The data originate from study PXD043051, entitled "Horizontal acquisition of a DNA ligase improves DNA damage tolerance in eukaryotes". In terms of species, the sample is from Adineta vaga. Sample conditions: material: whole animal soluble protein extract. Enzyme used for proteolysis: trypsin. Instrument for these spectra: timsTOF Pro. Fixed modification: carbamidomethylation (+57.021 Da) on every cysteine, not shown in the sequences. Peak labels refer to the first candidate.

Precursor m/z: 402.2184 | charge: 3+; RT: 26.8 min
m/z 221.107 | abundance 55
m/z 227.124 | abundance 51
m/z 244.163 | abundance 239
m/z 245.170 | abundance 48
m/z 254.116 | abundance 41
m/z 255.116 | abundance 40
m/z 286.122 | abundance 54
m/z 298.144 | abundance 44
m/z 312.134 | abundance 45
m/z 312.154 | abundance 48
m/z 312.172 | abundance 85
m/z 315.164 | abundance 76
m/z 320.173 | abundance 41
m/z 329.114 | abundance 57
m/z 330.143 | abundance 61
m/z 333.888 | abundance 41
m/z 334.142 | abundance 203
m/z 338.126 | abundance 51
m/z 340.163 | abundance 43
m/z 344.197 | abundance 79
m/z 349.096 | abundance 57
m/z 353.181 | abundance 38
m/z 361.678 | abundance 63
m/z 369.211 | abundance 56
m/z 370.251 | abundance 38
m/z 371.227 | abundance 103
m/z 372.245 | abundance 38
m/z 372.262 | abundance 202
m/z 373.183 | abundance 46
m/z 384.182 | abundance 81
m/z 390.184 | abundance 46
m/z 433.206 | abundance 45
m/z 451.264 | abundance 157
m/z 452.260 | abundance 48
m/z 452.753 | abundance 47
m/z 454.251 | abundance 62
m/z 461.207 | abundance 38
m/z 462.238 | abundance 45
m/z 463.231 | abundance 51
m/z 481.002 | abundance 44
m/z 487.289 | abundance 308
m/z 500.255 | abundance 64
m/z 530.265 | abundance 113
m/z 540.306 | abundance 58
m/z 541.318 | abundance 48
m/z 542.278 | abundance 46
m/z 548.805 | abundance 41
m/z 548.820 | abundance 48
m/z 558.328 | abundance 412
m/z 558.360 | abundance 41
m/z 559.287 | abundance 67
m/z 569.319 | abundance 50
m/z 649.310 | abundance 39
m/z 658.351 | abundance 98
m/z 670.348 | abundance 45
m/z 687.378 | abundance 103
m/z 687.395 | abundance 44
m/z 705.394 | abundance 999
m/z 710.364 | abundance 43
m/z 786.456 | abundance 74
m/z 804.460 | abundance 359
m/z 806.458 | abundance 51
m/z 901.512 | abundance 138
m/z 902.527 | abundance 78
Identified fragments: [(244.163, "y(2)"), (286.122, "b(3)-H2O"), (334.142, "int(FAD)"), (344.197, "y(6)-H2O++"), (372.262, "y(3)"), (433.206, "int(VFAD)"), (451.264, "y(8)++"), (462.238, "int(FADK)"), (487.289, "y(4)"), (500.255, "b(5)"), (530.265, "int(PVFAD)"), (540.306, "y(5)-H2O"), (558.328, "y(5)"), (687.378, "y(6)-H2O"), (705.394, "y(6)"), (786.456, "y(7)-H2O"), (804.460, "y(7)"), (901.512, "y(8)")]
Proposed peptide: MTAPVFADKPK - 99%
Modified residues: none; Chemical formula: C55H89N13O15S; Monoisotopic mass: 1203.6322 Da; Neutral mass: 1203.633 Da; Stretches of unproven order: M1-A3, P10-K11